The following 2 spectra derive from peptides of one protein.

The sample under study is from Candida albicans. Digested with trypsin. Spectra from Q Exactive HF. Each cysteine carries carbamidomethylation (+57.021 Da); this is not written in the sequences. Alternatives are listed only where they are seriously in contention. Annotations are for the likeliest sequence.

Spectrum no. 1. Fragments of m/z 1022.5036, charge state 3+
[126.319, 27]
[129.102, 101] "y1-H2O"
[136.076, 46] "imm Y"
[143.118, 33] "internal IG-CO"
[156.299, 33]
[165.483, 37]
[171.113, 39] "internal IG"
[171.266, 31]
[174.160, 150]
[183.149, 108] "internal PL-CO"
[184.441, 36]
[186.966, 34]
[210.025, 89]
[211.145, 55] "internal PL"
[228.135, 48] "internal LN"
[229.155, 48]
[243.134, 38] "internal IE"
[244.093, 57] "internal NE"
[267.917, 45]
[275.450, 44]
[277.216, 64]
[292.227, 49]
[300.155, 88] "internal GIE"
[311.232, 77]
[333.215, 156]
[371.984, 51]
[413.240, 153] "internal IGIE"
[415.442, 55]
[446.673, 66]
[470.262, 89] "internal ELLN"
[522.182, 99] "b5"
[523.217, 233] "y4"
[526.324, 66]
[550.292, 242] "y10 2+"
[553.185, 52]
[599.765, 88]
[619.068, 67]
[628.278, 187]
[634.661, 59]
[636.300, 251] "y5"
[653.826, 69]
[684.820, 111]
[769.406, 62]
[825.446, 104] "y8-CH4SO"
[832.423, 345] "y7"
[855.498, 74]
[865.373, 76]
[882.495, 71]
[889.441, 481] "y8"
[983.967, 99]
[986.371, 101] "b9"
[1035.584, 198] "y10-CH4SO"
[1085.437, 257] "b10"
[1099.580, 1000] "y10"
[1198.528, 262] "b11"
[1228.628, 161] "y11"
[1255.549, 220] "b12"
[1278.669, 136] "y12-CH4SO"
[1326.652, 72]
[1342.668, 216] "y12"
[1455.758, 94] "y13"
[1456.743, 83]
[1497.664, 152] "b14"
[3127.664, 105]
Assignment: YGGN[Deamidated]EYSDVVIGIELLNEPLGPVLNM[Oxidation]DK (90%)

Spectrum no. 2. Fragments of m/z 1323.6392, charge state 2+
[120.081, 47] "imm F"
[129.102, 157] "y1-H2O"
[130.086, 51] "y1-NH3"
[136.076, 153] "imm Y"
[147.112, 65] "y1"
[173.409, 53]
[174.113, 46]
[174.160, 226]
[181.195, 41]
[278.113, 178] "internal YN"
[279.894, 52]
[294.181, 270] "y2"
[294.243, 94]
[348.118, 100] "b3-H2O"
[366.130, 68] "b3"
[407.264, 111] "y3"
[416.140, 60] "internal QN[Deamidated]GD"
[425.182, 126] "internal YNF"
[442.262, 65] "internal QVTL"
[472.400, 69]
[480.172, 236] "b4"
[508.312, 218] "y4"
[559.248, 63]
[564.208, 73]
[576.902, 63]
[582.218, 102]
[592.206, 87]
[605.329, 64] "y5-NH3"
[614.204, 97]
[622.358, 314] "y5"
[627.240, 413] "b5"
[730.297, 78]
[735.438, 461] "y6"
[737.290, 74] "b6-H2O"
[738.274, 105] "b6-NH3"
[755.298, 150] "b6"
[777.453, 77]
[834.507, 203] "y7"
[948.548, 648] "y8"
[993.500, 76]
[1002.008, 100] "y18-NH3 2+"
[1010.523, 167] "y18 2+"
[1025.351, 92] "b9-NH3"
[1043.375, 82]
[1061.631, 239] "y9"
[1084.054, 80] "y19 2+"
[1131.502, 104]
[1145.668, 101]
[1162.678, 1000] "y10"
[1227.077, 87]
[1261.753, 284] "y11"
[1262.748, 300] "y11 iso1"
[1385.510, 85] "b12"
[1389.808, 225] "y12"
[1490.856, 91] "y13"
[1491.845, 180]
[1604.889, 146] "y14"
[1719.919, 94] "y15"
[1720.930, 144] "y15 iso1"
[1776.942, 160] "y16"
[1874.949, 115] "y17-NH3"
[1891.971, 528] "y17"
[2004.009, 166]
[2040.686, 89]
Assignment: DSYNFQN[Deamidated]GDNTQVTLNVLNTIFK (98%)

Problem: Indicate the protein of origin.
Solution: Glucan 1,3-beta-glucosidase (XOG1, P29717).

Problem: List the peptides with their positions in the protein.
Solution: DSYNFQNGDNTQVTLNVLNTIFK (189-211), YGGNEYSDVVIGIELLNEPLGPVLNMDK (213-240).

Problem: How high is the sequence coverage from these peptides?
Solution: The peptides cover 51 of the 438 residues, i.e. 12%.